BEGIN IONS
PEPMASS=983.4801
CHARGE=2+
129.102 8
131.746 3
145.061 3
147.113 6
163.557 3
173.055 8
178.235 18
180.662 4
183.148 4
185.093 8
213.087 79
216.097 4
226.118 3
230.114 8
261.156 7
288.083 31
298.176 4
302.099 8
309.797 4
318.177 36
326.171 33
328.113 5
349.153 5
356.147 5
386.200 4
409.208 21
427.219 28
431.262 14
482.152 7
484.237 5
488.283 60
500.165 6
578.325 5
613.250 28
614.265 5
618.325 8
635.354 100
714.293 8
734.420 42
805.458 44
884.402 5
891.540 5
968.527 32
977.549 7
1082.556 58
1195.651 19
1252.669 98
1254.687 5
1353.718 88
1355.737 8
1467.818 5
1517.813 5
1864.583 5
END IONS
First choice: N(+0.98)GDPDLTGLNYAVFGLGNK, almost certain
PTMs: deamidation on N1
Chemical formula: C87H132N22O30
Error: -1.2 ppm
Bond coverage: 16 of 18
Order not fixed by the main ion series: N1-G2, P4-D5
Identified fragments: 635.354 = y6; 1252.669 = y12; 1353.718 = y13; 213.087 = internal DP; 488.283 = y5; 1082.556 = y10; 805.458 = y8; 734.420 = y7; 318.177 = y3; 326.171 = internal PDL; 968.527 = y9; 288.083 = b3; 427.219 = internal PDLT; 613.250 = b6; 1195.651 = y11; 431.262 = y4; 618.325 = y6-NH3; 129.102 = y1-H2O; 714.293 = b7; 173.055 = b2; 185.093 = internal DP-CO; 482.152 = b5-H2O; 261.156 = y2; 147.113 = y1; 500.165 = b5; 884.402 = b9; 349.153 = internal NYA; 328.113 = internal DPD; 484.237 = internal PDLTG; 145.061 = a2

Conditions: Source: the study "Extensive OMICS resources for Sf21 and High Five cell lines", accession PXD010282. Species listed for the study: Spodoptera frugiperda and Trichoplusia ni. The sample: strain: High Five; material: cells; extract: tryptic peptides, high pH reversed-phase prefractionated; method: MaxQuant Andromeda peak list, HCD FTMS. The digestion used trypsin. The peak lists were processed by MaxQuant, which moves fragments of known charge to their 1+ m/z.